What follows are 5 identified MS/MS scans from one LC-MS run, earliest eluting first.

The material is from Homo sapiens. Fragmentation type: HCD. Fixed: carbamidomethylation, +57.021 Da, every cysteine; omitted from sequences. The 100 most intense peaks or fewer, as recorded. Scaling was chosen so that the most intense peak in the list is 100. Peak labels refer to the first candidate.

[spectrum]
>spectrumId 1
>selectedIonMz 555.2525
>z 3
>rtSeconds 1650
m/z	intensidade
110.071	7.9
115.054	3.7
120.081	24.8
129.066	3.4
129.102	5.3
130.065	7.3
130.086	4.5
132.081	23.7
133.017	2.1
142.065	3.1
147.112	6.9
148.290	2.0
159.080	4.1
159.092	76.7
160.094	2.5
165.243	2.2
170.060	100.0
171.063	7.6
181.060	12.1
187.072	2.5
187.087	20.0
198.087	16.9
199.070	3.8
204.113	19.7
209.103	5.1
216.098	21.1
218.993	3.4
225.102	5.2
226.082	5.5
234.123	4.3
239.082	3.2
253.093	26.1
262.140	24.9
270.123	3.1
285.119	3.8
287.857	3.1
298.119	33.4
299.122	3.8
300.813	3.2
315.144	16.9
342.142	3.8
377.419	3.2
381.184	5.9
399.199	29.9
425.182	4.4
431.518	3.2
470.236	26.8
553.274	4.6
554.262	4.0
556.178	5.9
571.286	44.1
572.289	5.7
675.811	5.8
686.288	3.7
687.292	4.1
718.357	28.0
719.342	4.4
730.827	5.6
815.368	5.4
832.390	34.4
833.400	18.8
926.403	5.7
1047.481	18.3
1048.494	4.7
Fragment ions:
- y1, 147.11
- y2, 262.14
- y3, 399.20
- y4, 470.24
- y5, 571.29
- y6, 718.36
- y7, 832.39
- y9, 1047.48
- b2, 315.14
- y1-H2O, 129.10
- y1-NH3, 130.09
- y3-H2O, 381.18
- y5-H2O, 553.27
- y7-NH3, 815.37
- y13-NH3++, 730.83
- b2-NH3, 298.12
- b6-H2O, 686.29
- internal-QS-H2O, 198.09
- internal-AH, 209.10
- internal-QS, 216.10
- internal-HD, 253.09
- H immonium, 110.07
- F immonium, 120.08
- W immonium, 159.09
- W immonium M+1, 160.09
- b2-NH3 M+1, 299.12
- y5 M+1, 572.29
- y7 M+1, 833.40
Proposed sequence: WQSSQSQNFTAHDK, probability 99%
Molecular formula: C71H102N22O25 | Error: -1.8 ppm | Share of listed intensity explained: 63% | Backbone bonds with an ion: 9 of 13 | From protein: Torsin-1A-interacting protein 1 (TOR1AIP1, Q5JTV8) | Residues: 261-274 | Residues whose order the peaks leave open: W1-Q2, S3-Q5, S6-Q7

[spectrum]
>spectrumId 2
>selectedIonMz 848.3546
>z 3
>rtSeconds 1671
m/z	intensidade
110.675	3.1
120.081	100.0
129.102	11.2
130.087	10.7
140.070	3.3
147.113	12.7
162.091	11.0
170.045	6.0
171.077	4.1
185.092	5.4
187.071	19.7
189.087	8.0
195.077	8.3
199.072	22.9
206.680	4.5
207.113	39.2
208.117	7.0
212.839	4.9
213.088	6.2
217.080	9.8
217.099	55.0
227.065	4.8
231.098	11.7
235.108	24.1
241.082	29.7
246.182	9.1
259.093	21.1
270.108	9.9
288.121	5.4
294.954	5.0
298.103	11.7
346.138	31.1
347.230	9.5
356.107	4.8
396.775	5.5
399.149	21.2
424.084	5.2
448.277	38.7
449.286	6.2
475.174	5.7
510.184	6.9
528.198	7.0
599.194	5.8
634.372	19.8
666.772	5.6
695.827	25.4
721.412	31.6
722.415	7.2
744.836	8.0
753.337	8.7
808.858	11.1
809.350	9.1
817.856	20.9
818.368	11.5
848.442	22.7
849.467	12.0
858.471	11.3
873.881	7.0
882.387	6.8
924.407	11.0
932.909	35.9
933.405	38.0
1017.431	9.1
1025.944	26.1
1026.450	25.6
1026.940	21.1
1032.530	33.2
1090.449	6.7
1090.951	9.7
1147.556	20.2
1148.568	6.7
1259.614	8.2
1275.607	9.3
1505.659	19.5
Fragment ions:
- y1, 147.11
- y2, 246.18
- y3, 347.23
- y4, 448.28
- y6, 634.37
- y7, 721.41
- y8, 858.47
- y10, 1032.53
- y11, 1147.56
- y12, 1275.61
- y13++, 695.83
- y14, 1505.66
- y14++, 753.34
- y15++, 817.86
- y16++, 882.39
- y17++, 932.91
- y19++, 1025.94
- y20++, 1090.45
- b2, 235.11
- y1-H2O, 129.10
- y1-NH3, 130.09
- y14-NH3++, 744.84
- y15-H2O++, 808.86
- y16-NH3++, 873.88
- y17-NH3++, 924.41
- y19-NH3++, 1017.43
- b2-H2O, 217.10
- b3-H2O, 346.14
- b4-H2O, 475.17
- a2, 207.11
- internal-EG, 187.07
- internal-ET-H2O, 213.09
- internal-ET, 231.10
- internal-EE-H2O, 241.08
- internal-EE, 259.09
- internal-GET-H2O, 270.11
- internal-GET, 288.12
- F immonium, 120.08
- a2 M+1, 208.12
- y7 M+1, 722.42
- y17++ M+1, 933.41
- y19++ M+1, 1026.45
- y20++ M+1, 1090.95
- y11 M+1, 1148.57
Proposed sequence: FSEEGETEEDDQDSSHSSVTTVK, probability 99%
Molecular formula: C102H155N27O49 | Error: -1.9 ppm | Share of listed intensity explained: 77% | Backbone bonds with an ion: 18 of 22 | From protein: Torsin-1A-interacting protein 1 (TOR1AIP1, Q5JTV8) | Residues: 214-236 | Residues whose order the peaks leave open: F1-S2, G5-E6, S18-V19

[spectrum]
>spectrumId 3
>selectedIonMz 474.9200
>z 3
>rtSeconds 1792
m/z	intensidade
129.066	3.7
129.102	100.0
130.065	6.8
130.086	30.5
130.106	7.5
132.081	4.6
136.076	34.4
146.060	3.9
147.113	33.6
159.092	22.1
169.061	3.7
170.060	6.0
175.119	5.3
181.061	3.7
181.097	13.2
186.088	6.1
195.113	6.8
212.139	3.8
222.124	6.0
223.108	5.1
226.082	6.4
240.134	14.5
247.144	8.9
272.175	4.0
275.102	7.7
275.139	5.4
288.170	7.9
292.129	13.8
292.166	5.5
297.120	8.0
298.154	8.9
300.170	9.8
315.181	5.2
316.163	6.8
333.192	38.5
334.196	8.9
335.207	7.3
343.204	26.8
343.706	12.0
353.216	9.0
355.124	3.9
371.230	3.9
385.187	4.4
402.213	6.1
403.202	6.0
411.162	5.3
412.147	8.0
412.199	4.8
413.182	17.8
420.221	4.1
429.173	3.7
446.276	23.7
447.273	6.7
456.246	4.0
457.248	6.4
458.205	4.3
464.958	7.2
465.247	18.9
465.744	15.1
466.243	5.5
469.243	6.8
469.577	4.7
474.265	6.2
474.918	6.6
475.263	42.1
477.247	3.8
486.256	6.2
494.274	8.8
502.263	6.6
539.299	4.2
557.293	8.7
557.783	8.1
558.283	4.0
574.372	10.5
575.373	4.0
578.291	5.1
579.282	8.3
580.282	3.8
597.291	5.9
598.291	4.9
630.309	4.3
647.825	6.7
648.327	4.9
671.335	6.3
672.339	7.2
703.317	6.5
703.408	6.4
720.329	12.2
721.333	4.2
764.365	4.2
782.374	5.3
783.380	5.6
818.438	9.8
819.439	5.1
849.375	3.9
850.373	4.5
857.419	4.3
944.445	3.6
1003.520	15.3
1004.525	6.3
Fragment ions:
- y1, 147.11
- y2, 333.19
- y3, 446.28
- y4, 574.37
- y5, 703.41
- y6, 818.44
- y8, 1003.52
- y8++, 502.26
- y10++, 647.83
- b2, 292.17
- b3, 420.22
- b4, 477.25
- b6, 720.33
- b7, 849.38
- y1-H2O, 129.10
- y1-NH3, 130.09
- y2-H2O, 315.18
- y2-NH3, 316.16
- y5-H2O++, 343.20
- y9-H2O++, 557.29
- y9-NH3++, 557.78
- b2-NH3, 275.14
- b3-H2O, 402.21
- b3-NH3, 403.20
- b10-NH3++, 630.31
- parent-NH3+++, 469.24
- parent+++, 474.92
- internal-QG, 186.09
- internal-LW-CO, 272.18
- internal-YQ, 292.13
- internal-LW, 300.17
- internal-EKL-H2O, 353.22
- internal-EKL, 371.23
- internal-QGQD, 429.17
- internal-DEKL, 486.26
- Y immonium, 136.08
- W immonium, 159.09
- y1-H2O M+1, 130.11
- y2 M+1, 334.20
- y5-H2O++ M+1, 343.71
- parent-NH3+++ M+1, 469.58
- y9-NH3++ M+1, 558.28
- y4 M+1, 575.37
- y10++ M+1, 648.33
- b6 M+1, 721.33
- y6 M+1, 819.44
- y8 M+1, 1004.53
Proposed sequence: KYQGQDEKLWK, probability 90%
Molecular formula: C65H99N17O19 | Error: +5.5 ppm | Share of listed intensity explained: 60% | Backbone bonds with an ion: 10 of 10 | From protein: Torsin-1A-interacting protein 1 (TOR1AIP1, Q5JTV8) | Residues: 378-388 | Residues whose order the peaks leave open: none

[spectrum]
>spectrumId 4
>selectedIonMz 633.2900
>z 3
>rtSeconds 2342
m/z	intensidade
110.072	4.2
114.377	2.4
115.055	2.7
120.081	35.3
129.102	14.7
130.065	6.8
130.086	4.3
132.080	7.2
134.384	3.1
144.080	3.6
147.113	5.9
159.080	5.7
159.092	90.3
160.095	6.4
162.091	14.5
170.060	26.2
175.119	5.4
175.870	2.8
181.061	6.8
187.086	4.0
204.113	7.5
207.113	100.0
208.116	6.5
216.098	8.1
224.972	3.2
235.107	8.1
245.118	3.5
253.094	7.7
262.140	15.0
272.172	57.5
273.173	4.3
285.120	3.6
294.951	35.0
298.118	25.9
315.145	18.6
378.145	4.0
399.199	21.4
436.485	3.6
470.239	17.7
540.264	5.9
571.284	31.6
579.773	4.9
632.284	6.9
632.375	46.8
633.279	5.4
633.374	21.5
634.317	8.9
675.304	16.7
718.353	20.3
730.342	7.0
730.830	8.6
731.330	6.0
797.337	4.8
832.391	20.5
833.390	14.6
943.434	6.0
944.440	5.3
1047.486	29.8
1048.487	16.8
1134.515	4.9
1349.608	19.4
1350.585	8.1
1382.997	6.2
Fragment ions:
- y1, 147.11
- y2, 262.14
- y3, 399.20
- y4, 470.24
- y5, 571.28
- y6, 718.35
- y7, 832.39
- y9, 1047.49
- y12, 1349.61
- y12++, 675.30
- b2, 235.11
- y1-H2O, 129.10
- y1-NH3, 130.09
- y8-NH3, 943.43
- y13-NH3++, 730.83
- a2, 207.11
- internal-QS, 216.10
- internal-HD, 253.09
- internal-WQ, 315.15
- H immonium, 110.07
- F immonium, 120.08
- W immonium, 159.09
- W immonium M+1, 160.10
- a2 M+1, 208.12
- y13-NH3++ M+1, 731.33
- y7 M+1, 833.39
- y8-NH3 M+1, 944.44
- y9 M+1, 1048.49
Proposed sequence: SFWQSSQSQNFTAHDK, probability 90%
Molecular formula: C83H116N24O28 | Error: +4.8 ppm | Share of listed intensity explained: 60% | Backbone bonds with an ion: 10 of 15 | From protein: Torsin-1A-interacting protein 1 (TOR1AIP1, Q5JTV8) | Residues: 259-274 | Residues whose order the peaks leave open: S1-F2, W3-Q4, S5-Q7, S8-Q9

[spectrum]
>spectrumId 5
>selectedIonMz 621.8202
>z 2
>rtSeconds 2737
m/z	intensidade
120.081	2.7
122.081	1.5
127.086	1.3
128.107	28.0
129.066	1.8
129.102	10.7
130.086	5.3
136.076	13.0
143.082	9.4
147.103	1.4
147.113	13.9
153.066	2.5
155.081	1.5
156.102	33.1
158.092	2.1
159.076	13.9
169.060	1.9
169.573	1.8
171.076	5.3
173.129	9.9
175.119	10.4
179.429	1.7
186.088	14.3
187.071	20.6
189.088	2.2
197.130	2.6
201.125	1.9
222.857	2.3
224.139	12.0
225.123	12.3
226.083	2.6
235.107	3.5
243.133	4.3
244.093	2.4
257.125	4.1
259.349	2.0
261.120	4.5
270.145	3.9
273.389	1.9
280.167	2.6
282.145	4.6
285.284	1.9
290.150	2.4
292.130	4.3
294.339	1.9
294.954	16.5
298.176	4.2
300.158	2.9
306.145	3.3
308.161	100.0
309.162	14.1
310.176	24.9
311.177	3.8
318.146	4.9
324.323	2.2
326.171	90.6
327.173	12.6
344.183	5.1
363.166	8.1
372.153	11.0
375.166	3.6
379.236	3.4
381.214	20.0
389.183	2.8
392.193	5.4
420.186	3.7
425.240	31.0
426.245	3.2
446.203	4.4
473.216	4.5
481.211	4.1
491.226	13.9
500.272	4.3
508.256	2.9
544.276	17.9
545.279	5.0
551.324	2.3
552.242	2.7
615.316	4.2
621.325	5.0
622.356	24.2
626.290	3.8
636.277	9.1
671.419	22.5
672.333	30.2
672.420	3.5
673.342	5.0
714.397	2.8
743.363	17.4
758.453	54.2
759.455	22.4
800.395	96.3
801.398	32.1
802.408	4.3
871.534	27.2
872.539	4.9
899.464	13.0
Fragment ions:
- y1, 147.11
- y2, 310.18
- y3, 381.21
- y4, 544.28
- y5, 615.32
- y6, 672.33
- y7, 743.36
- y8, 800.40
- y9, 899.46
- b1, 156.10
- b2, 243.13
- b3, 344.18
- b5, 500.27
- y1-H2O, 129.10
- y1-NH3, 130.09
- y8-NH3++, 392.19
- b2-H2O, 225.12
- b3-H2O, 326.17
- b4-H2O, 425.24
- a1, 128.11
- internal-GA, 129.07
- internal-ST-H2O, 171.08
- internal-TV-CO, 173.13
- internal-GAG, 186.09
- internal-ST, 189.09
- internal-TV, 201.13
- internal-AY, 235.11
- internal-GAGA, 257.13
- internal-GAY, 292.13
- internal-AYA, 306.15
- internal-AGAY, 363.17
- Y immonium, 136.08
- y2 M+1, 311.18
- b3-H2O M+1, 327.17
- b4-H2O M+1, 426.25
- y4 M+1, 545.28
- y6 M+1, 673.34
- y8 M+1, 801.40
- y8 M+2, 802.41
Proposed sequence: [+42.0106]-LSTVGAGAYAYK, probability 99%
Molecular formula: C57H87N13O18 | Error: -2.7 ppm | Share of listed intensity explained: 55% | Backbone bonds with an ion: 11 of 11 | From protein: Apoptosis-inducing factor 1, mitochondrial (AIFM1, O95831) | Residues: 75-86 | Residues whose order the peaks leave open: none